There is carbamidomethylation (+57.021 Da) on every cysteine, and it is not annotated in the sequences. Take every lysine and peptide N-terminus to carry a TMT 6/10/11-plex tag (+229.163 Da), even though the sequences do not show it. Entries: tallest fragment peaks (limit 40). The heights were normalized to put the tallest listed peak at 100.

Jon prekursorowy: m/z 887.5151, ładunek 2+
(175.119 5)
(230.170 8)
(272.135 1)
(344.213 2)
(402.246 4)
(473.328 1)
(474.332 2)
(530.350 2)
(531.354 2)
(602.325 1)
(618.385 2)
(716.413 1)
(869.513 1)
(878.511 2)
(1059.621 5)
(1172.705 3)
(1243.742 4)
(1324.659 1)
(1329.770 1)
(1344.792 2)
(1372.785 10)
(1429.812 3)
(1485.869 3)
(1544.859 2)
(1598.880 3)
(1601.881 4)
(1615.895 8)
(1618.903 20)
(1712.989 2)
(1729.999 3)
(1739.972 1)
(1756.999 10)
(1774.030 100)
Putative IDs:
#1 NTKQEIAEINR (confident)
Modified residues: only the fixed ones; Chemical formula: C70[13C]8H134N20[15N]2O24; Theoretical neutral mass: 1773.0150 Da; Cleavages seen: 8 of 10; Neutral mass: 1773.016 Da; Residues whose order the peaks leave open: K3-E5
Fragment ions: 175.119 is y1, 230.170 is intact tag, 272.135 is y2-NH3, 344.213 is b1, 402.246 is y3, 602.325 is y5, 878.511 is parent-H2O(2+), 1059.621 is b5, 1172.705 is b6, 1243.742 is b7, 1329.770 is y9, 1344.792 is a8, 1372.785 is b8, 1485.869 is b9, 1774.030 is parent

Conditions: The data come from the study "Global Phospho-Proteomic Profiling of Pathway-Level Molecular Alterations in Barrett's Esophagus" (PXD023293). Taxon: Homo sapiens. Experimental condition: material: esophageal biopsy; multiplexed: Barrett's esophagus, paired adjacent normal and non-Barrett's control biopsies. Digest: trypsin. Tandem mass spectra were obtained on Q Exactive HF-X. Fragment peaks have been charge-reduced to 1+ wherever their charge could be determined.